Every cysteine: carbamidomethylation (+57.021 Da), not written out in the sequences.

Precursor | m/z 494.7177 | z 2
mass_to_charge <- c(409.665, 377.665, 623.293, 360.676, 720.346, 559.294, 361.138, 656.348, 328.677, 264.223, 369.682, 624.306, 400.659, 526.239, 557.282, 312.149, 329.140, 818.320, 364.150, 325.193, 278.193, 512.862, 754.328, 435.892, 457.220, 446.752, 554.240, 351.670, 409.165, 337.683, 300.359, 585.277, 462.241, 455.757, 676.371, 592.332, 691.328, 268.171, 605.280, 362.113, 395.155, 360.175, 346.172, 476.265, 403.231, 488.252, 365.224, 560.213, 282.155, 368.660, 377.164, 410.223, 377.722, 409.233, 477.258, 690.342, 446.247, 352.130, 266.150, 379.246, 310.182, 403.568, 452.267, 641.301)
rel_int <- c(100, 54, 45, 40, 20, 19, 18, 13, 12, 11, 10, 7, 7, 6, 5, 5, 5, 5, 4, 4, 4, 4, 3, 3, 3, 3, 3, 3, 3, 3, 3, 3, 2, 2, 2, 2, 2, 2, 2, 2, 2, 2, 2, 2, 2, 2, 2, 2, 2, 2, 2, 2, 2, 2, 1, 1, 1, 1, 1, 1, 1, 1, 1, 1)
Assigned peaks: y2 at 310.182; y3 at 457.220; y5^2 at 361.138; y6 at 818.320; y6^2 at 409.665; b3 at 268.171; b4 at 365.224; y4-98 at 526.239; y5-98 at 623.293; y5-98^2 at 312.149; y5-64^2 at 329.140; y5-18^2 at 352.130; y6-98 at 720.346; y6-64 at 754.328; y6-98^2 at 360.676; y6-64^2 at 377.665; y6-18^2 at 400.659; internal PPS(ph) at 362.113
Rank 1: GLPPS(ph)M(ox)ER(+6)
Estimated probability: 99%
Calculated monoisotopic mass: 987.4192 Da | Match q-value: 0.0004 | Protein match: RNA-binding motif protein, X chromosome (RBMX, P38159) | Species: Homo sapiens

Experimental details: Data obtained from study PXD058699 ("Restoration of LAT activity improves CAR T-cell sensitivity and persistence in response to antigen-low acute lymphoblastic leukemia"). Material from Homo sapiens was analysed. Sample details: strain: Jurkat (CD22BBz CAR clone) co-incubated with NALM6; material: cells; time: 15 min co-incubation; extract: phosphopeptides (TiO2 and Fe-NTA enrichment); fraction: high pH fraction 6. Cleaved with trypsin. Acquisition details: instrument Q Exactive HF-X, fragmentation HCD.